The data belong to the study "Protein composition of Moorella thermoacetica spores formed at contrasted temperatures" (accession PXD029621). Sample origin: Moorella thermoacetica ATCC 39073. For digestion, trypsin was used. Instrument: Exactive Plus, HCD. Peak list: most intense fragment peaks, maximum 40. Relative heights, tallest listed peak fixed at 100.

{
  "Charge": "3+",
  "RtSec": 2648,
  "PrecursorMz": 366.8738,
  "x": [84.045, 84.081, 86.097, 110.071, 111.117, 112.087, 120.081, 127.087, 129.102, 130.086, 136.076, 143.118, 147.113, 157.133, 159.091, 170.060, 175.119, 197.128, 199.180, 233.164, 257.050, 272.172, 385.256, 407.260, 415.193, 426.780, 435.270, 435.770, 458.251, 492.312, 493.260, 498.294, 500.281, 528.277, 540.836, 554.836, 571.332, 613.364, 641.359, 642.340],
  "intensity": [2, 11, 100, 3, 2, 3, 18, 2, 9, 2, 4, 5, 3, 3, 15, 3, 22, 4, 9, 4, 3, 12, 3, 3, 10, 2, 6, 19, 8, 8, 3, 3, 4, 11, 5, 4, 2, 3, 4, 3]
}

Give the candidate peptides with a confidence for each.
REELLWPR (99%)

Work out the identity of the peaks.
* 86.097 = immonium L/I
* 175.119 = y1
* 159.091 = immonium W
* 272.172 = y2
* 528.277 = b4
* 415.193 = b3
* 458.251 = y3
* 641.359 = b5
* 500.281 = a4
* 613.364 = a5
* 112.087 = immonium R-NH3
* 571.332 = y4
* 84.045 = immonium E-H2O